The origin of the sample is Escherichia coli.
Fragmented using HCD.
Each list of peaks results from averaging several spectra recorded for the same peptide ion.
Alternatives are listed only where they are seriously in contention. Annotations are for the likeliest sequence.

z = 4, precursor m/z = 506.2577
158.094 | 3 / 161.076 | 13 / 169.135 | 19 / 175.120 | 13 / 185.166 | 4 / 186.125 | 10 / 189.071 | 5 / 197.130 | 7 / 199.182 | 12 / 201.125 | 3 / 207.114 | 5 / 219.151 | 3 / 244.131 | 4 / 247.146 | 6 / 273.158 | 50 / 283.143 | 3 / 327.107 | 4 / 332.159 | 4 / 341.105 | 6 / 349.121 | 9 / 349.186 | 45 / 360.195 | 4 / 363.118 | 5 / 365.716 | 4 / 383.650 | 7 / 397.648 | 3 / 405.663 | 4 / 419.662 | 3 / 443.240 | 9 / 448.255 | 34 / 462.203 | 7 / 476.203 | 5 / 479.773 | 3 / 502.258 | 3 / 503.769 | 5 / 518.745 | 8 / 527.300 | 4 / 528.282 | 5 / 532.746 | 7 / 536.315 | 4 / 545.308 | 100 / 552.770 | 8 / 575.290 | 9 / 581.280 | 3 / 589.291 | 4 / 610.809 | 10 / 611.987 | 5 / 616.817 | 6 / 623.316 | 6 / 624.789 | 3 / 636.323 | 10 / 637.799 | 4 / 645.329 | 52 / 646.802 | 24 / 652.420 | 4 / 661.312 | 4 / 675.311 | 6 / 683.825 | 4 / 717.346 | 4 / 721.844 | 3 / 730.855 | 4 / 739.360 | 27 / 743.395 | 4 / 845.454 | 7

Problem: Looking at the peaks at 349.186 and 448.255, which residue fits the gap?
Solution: The match is valine (V): gap 99.069, residue mass 99.068.

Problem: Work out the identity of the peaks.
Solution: 175.120 [y1 +R], 349.186 [y3 +SS], 448.255 [y4 +V], 545.308 [y5 +P], 273.158 [y5++], 365.716 [y7++ +GK], 845.454 [y8 +D], 479.773 [y9++ +I], 536.315 [y10++ +L], 611.987 [y17+++], 189.071 [b2 +GM], 739.360 [b14++], 158.094 [y1-NH3], 332.159 [y3-NH3], 527.300 [y5-H2O], 528.282 [y5-NH3], 730.855 [b14-NH3++], 161.076 [a2], 169.135 [int(PV-CO)], 186.125 [int(GK)], 197.130 [int(PV)]

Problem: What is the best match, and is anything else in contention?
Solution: GMGPENTLILIDGKPVSSR and a potassium ion in place of a proton (+37.956 Da), position not fixed by the fragments (confident)

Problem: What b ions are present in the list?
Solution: b2 and b14.

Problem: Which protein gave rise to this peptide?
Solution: Ferrienterobactin receptor (fepA, P05825), residues 98 to 116.

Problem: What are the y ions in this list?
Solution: y1, y3, y4, y5, y7, y8, y9, y10 and y17.